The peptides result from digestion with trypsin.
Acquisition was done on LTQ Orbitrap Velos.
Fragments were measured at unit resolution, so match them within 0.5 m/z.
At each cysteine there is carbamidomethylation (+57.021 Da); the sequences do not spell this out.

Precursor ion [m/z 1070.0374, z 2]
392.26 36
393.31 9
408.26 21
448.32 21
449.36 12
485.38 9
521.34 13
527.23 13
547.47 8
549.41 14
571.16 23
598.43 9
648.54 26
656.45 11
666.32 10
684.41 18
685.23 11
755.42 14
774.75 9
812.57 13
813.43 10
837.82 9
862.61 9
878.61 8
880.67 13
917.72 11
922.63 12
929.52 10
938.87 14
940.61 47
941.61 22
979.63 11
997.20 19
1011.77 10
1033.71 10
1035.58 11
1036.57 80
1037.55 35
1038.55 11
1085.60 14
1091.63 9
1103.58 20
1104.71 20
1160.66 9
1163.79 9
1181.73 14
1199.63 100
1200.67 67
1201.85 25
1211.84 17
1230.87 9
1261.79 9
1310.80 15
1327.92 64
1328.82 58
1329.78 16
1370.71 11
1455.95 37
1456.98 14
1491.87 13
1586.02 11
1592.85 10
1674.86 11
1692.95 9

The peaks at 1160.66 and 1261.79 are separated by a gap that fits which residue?
A residue mass of 101.05, that of threonine (T), matches the observed gap of 101.13.

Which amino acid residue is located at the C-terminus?
Lysine [K].

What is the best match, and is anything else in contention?
YLDYEKKYGTTETVMAVK
Probability: 99%
Other possibilities: nothing close

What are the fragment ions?
392.26 b3, 393.31 b3 iso1, 448.32 y4, 527.23 a4, 547.47 y5, 648.54 y6, 656.45 a5, 666.32 b5-H2O, 684.41 b5, 685.23 b5 iso1, 812.57 b6, 878.61 y8, 922.63 b7-H2O, 940.61 b7, 941.61 b7 iso1, 979.63 y9, 997.20 b17++, 1036.57 y10, 1037.55 y10 iso1, 1085.60 b8-H2O, 1103.58 b8, 1160.66 b9, 1181.73 y11-H2O, 1199.63 y11, 1200.67 y11 iso1, 1261.79 b10, 1310.80 y12-NH3, 1327.92 y12, 1328.82 y12 iso1, 1455.95 y13, 1456.98 y13 iso1, 1491.87 b12, 1592.85 b13, 1674.86 b14-NH3

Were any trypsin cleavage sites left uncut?
Missed cleavages: 2; C-terminal to K6 and K7.

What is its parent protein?
Protein RRP5 homolog (PDCD11, A0A8V0ZNQ3), residues 1835 to 1852.

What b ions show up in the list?
b3, b5, b6, b7, b8, b9, b10, b12, b13 and b17.